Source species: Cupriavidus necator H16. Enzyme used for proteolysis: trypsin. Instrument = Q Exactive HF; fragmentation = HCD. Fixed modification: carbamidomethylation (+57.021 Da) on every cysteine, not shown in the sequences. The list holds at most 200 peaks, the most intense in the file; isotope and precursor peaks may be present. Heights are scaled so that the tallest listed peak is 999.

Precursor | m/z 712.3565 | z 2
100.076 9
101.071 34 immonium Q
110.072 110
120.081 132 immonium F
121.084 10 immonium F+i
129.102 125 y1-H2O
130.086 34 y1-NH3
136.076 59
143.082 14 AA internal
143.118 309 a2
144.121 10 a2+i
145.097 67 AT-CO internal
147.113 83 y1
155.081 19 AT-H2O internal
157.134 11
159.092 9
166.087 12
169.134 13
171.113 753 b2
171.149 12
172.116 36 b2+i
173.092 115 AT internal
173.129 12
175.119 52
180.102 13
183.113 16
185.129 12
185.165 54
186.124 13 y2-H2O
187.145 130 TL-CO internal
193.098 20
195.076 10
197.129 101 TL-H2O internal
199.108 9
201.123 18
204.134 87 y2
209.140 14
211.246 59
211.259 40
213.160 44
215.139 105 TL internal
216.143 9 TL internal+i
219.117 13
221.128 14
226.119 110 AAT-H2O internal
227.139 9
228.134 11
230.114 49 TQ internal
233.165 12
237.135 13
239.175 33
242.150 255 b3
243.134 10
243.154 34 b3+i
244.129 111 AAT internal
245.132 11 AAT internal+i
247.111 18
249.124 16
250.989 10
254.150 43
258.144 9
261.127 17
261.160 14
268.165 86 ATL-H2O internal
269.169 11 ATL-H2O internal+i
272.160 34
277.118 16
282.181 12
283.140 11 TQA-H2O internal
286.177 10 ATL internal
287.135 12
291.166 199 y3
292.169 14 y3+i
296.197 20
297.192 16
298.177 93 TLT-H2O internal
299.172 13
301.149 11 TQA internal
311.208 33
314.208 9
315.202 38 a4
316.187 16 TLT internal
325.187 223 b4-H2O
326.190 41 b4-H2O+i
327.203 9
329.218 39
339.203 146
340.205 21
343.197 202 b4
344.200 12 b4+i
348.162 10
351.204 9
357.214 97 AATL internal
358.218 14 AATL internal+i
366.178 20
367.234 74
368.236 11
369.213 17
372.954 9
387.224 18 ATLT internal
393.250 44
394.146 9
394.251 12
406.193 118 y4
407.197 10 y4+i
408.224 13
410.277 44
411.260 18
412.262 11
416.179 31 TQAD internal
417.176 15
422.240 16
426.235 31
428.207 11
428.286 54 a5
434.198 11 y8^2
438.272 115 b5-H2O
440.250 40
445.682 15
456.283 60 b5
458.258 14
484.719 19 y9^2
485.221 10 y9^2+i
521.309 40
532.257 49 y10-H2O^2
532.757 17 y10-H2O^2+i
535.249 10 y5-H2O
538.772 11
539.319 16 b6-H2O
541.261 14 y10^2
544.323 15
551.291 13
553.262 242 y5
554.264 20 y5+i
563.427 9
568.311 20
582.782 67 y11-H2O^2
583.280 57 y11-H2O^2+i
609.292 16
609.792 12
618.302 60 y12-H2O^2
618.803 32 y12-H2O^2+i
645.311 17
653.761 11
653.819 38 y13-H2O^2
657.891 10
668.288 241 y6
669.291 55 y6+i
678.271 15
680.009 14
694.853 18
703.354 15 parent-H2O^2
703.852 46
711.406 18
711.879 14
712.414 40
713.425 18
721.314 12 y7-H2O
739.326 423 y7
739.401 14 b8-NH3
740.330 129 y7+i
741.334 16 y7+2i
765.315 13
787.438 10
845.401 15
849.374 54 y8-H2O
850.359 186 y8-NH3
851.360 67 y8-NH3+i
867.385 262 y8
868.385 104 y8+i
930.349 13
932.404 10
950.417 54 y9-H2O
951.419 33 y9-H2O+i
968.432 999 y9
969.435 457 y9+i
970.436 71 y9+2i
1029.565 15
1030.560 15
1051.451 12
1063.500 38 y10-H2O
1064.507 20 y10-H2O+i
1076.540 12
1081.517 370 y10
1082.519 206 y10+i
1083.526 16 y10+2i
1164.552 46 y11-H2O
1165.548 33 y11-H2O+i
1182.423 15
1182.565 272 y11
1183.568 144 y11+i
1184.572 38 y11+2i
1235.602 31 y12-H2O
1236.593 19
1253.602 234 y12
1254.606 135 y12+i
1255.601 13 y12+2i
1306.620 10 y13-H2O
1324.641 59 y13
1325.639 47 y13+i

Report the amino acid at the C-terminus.
The residue is lysine (K).

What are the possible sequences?
VAATLTQADFDSGK (99%)

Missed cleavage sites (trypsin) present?
Zero.

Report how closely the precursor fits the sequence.
The calculated m/z comes out at 712.3568, for an error of -0.4 ppm.

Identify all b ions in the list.
b2, b3, b4 and b5.